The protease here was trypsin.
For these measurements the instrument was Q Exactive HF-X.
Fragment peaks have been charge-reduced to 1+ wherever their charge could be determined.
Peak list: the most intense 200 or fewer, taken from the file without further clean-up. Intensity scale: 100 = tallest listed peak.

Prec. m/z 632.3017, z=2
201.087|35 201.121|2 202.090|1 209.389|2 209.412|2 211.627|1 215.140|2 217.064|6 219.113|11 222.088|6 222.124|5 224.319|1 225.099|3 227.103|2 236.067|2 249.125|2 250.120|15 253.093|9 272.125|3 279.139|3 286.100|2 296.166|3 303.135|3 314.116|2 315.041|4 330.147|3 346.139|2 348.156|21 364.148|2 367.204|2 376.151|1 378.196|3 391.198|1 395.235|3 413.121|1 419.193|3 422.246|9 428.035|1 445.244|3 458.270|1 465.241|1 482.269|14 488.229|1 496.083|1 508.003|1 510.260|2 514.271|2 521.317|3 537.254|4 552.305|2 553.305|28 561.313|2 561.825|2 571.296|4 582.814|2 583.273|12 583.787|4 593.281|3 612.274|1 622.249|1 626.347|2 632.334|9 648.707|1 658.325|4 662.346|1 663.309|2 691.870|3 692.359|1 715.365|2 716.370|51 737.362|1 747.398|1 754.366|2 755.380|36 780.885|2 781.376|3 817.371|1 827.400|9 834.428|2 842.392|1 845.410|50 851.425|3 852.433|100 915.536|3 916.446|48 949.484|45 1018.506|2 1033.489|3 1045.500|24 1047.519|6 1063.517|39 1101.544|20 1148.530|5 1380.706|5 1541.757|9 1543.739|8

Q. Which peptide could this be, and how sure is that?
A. {"AEFAEYASVDR[Label:13C(6)]": "99%"}

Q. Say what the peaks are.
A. 201.087 -> b2 | 202.090 -> b2 isotope | 219.113 -> internal FA | 279.139 -> y2-NH3 | 296.166 -> y2 | 330.147 -> b3-H2O | 346.139 -> internal AEY-H2O | 348.156 -> b3 | 364.148 -> internal AEY | 391.198 -> a4 | 395.235 -> y3 | 419.193 -> b4 | 465.241 -> y4-NH3 | 482.269 -> y4 | 553.305 -> y5 | 716.370 -> y6 | 827.400 -> y7-H2O | 845.410 -> y7 | 916.446 -> y8 | 1045.500 -> y9-H2O | 1063.517 -> y9

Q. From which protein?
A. Phosphoprotein associated with glycosphingolipid-enriched microdomains 1 (PAG1, Q9NWQ8), residues 222 to 232.

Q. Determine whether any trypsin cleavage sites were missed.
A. There are none.